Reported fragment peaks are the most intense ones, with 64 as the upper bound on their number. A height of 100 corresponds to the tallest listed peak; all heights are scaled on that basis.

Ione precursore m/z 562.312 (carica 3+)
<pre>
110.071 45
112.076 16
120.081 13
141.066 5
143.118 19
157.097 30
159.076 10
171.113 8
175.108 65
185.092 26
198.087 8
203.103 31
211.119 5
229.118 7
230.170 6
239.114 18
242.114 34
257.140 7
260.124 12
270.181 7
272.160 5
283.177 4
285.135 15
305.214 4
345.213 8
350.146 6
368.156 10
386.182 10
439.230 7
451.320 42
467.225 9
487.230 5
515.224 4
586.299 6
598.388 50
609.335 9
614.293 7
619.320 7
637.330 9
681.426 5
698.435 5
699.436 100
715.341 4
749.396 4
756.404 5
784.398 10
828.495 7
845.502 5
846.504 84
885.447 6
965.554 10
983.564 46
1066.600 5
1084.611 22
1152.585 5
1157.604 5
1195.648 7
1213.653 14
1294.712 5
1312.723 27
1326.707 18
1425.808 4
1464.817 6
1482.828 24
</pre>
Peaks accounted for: 451.320 = y1 +K[TMTpro], 598.388 = y2 +F, 699.436 = y3 +T, 846.504 = y4 +F, 983.564 = y5 +H, 1084.611 = y6 +T, 1213.653 = y7 +E, 1312.723 = y8 +V, 1425.808 = y9 +I, 1482.828 = y10 +G, 203.103 = b2 +TT, 260.124 = b3 +G, 681.426 = y3-H2O, 828.495 = y4-H2O, 965.554 = y5-H2O, 1066.600 = y6-H2O, 1195.648 = y7-H2O, 1294.712 = y8-H2O, 1464.817 = y10-H2O, 185.092 = b2-H2O, 242.114 = b3-H2O, 175.108 = a2, 141.066 = int TG-H2O, 143.118 = int GI-CO, 159.076 = int TG, 171.113 = int GI, 211.119 = int TH-CO, 229.118 = int VE, 239.114 = int TH, 257.140 = int HF-CO, 270.181 = int GIV, 272.160 = int TGI, 285.135 = int HF, 350.146 = int ETH-H2O, 368.156 = int ETH, 386.182 = int THF, 467.225 = int VETH, 487.230 = int THFT, 515.224 = int ETHF, 110.071 = imm H, 120.081 = imm F, 305.214 = tag ion
Sequence: TTGIVETHFTFK[TMTpro] [very strong]
Formula: C72[13C]7H122N16[15N]2O22
Monoisotopic mass: 1683.9157 Da
Cleavages seen: 10 of 11

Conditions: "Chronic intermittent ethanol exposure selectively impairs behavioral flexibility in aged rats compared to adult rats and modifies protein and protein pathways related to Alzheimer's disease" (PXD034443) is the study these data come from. The sample derives from Rattus norvegicus. Sample details: material: hippocampus; time: young adult (8 weeks old at start); tmt mix: ethanol gavage and water gavage rats; fraction: 1. Peptides were produced with trypsin as the protease. Data acquired on Q Exactive HF.